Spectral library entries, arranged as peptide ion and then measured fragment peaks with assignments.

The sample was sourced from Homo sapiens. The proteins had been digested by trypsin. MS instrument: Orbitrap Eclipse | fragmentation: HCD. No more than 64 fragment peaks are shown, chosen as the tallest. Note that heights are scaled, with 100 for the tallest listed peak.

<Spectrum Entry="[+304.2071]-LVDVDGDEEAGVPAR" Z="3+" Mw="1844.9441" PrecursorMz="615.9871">
<mz_array>1147.572 1115.491 1018.533 1000.525 1000.464 988.536 943.444 903.505 848.464 846.485 845.914 828.417 817.465 749.397 731.459 720.413 699.375 632.391 631.389 620.356 606.798 570.334 555.275 533.324 517.365 499.297 484.239 475.319 451.318 442.275 420.240 418.297 409.236 390.302 371.155 362.234 343.207 326.181 305.213 288.082 245.076 241.081 233.179 231.096 230.169 215.138 215.102 199.070 187.107 181.615 181.608 175.118 173.055 169.096 148.876 148.871 148.867 148.861 148.856 148.852 148.847 141.102 136.075 110.071</mz_array>
<intensity_array>8 11 23 6 9 6 6 11 6 24 8 16 35 26 35 13 27 100 7 7 24 73 11 6 34 57 12 12 22 8 6 41 16 7 19 6 71 23 15 11 9 11 7 7 7 6 10 7 12 10 15 34 12 14 7 6 13 19 14 6 7 10 6 7</intensity_array>
<annotation>"b8" "y11" "b7" "b7-H2O" "y10" "" "y9" "b6" "" "b5" "" "y8" "" "" "b4" "" "y7" "b3" "" "" "" "y6" "" "" "b2" "y5" "" "" "" "y4" "" "b1" "" "a1" "" "" "y3" "y3-NH3" "cleaved tag" "int DGD" "int DE" "" "" "" "" "" "int VD" "" "int VD-CO" "" "" "y1" "int DG" "int PA" "" "" "" "" "" "" "" "int PA-CO" "" ""</annotation>
</Spectrum>
Confidence: confident

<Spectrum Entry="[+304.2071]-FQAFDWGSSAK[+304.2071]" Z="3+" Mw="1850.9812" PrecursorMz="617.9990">
<mz_array>1074.523 1027.511 977.481 913.469 912.468 798.443 770.449 759.490 753.439 749.369 735.429 734.398 731.496 717.418 696.418 665.449 651.376 646.407 645.404 635.329 634.349 623.381 609.387 602.302 580.339 578.789 565.362 552.366 550.278 537.770 522.355 521.287 517.365 481.228 469.308 452.281 451.318 450.316 424.287 418.297 390.302 388.287 375.188 359.170 334.139 326.192 326.170 305.213 302.112 301.655 290.673 287.657 274.118 263.102 245.127 244.092 233.179 230.169 217.133 213.086 187.086 181.608 159.091 120.080</mz_array>
<intensity_array>4 14 9 100 5 19 6 26 32 6 10 9 4 11 21 6 56 48 5 15 4 6 29 8 39 8 5 8 4 5 42 4 10 15 6 24 73 4 4 13 4 14 5 5 4 5 4 17 5 6 8 7 9 9 5 4 5 7 8 4 4 4 77 29</intensity_array>
<annotation>"" "" "" "b5" "" "b4" "a4" "" "y5" "" "y5-H2O" "" "" "" "y4" "" "b3" "" "" "" "b3-NH3" "a3" "y3" "" "b2" "" "" "" "" "" "y2" "" "" "" "" "b1" "y1" "" "a1" "" "" "" "" "" "int AFD" "" "" "cleaved tag" "int DW" "" "" "" "int DW-CO" "int FD" "" "" "" "" "" "" "" "" "W immonium" "F immonium"</annotation>
</Spectrum>
Confidence: confident

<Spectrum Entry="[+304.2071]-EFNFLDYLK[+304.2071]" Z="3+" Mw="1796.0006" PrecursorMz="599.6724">
<mz_array>1233.610 1070.544 1069.542 1053.518 1047.567 955.515 842.492 842.433 841.434 825.409 824.483 814.439 727.465 726.461 695.366 694.363 667.371 581.323 564.402 563.400 563.313 553.329 535.359 522.355 455.751 451.318 451.293 450.315 434.255 433.252 421.720 406.260 399.210 390.204 388.286 376.185 364.164 348.187 305.213 282.704 279.097 268.162 262.118 261.158 251.101 249.159 234.123 233.179 233.164 230.169 229.117 217.096 181.615 181.608 179.639 157.814 136.075 124.745 124.627 120.080 119.048 118.102 118.091 111.958</mz_array>
<intensity_array>2 46 2 3 2 4 22 48 4 2 2 15 17 2 100 6 5 17 40 3 3 2 2 2 7 93 2 5 28 1 7 2 2 2 3 5 4 2 8 2 2 2 5 3 7 5 2 2 3 7 4 2 4 16 2 2 42 2 2 51 3 1 2 2</intensity_array>
<annotation>"b7" "b6" "" "b6-NH3" "" "b5" "y4" "b4" "" "b4-NH3" "y4-H2O" "a4" "y3" "" "b3" "" "a3" "b2" "y2" "" "b2-H2O" "a2" "" "" "" "y1" "" "" "b1" "" "" "a1" "" "" "" "int FLD" "" "" "cleaved tag" "y2²⁺" "int DY" "" "int FN" "int FL" "int DY-CO" "" "int FN-CO" "" "int FL-CO" "" "int LD" "" "" "" "" "" "Y immonium" "" "" "F immonium" "" "" "" ""</annotation>
</Spectrum>
Confidence: confident

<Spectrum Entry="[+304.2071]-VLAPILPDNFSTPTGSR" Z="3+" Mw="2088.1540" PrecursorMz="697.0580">
<mz_array>1178.538 1161.515 1134.510 1092.454 1081.485 1064.461 996.491 978.482 966.459 950.526 935.478 911.621 852.417 837.443 833.429 806.436 798.537 770.542 722.416 720.345 705.349 693.353 685.454 669.328 631.800 622.316 618.318 609.334 589.773 588.402 587.400 574.293 567.279 560.407 549.334 539.365 517.365 517.271 500.245 474.196 457.239 451.318 446.202 436.253 404.281 376.286 343.231 327.128 319.171 305.213 294.704 239.113 234.122 230.169 213.086 211.143 185.091 183.148 181.614 181.607 175.118 136.075 120.080 110.071</mz_array>
<intensity_array>43 5 3 4 11 3 11 4 18 3 6 12 10 6 8 10 37 9 4 8 25 19 7 3 3 7 7 3 4 100 3 2 3 3 3 3 30 21 6 4 3 11 4 3 27 9 8 14 3 9 4 4 3 4 12 4 6 6 4 3 6 8 5 7</intensity_array>
<annotation>"y11" "y11-NH3" "" "" "y10" "y10-NH3" "" "" "y9" "" "" "b6" "y8" "" "" "" "b5" "a5" "" "" "y7" "" "b4" "" "" "" "y6" "" "y11²⁺" "b3" "" "" "" "a3" "" "" "b2" "y5" "y5-NH3" "int PDNF" "" "" "" "" "b1" "a1" "" "int PDN" "y3" "cleaved tag" "" "" "" "" "int PD" "int PI" "int PD-CO" "int PI-CO" "" "" "y1" "" "F immonium" ""</annotation>
</Spectrum>
Confidence: confident